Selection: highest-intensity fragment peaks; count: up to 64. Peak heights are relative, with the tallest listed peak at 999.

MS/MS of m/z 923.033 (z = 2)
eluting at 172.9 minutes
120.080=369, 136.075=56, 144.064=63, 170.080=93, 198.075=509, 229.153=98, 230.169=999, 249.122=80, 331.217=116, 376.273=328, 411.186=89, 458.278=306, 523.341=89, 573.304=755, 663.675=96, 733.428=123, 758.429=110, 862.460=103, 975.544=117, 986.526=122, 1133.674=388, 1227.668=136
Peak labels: 230.169 (whole tag); 376.273 (y1); 458.278 (b2); 573.304 (b3); 733.428 (y4); 862.460 (y5); 975.544 (y6); 1227.668 (b9)
Putative peptide: (tmt)-LDDLALLEDLEK(tmt)
How sure: 0.99
Mods: a TMT 6/10/11-plex tag on the N-terminus and a TMT 6/10/11-plex tag on K12 | Formula: C77[13C]8H143N15[15N]2O27 | Theoretical neutral mass: 1844.0548 Da | Matched intensity: 56% | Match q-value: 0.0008 | Order taken from the database: L1-D2, L4-L6, L10-E11

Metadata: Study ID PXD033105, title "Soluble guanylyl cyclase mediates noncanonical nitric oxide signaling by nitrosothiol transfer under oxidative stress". Species in the dataset: Mus musculus and Rattus norvegicus. The protease used was trypsin. Measurements were performed with Q Exactive HF as the instrument.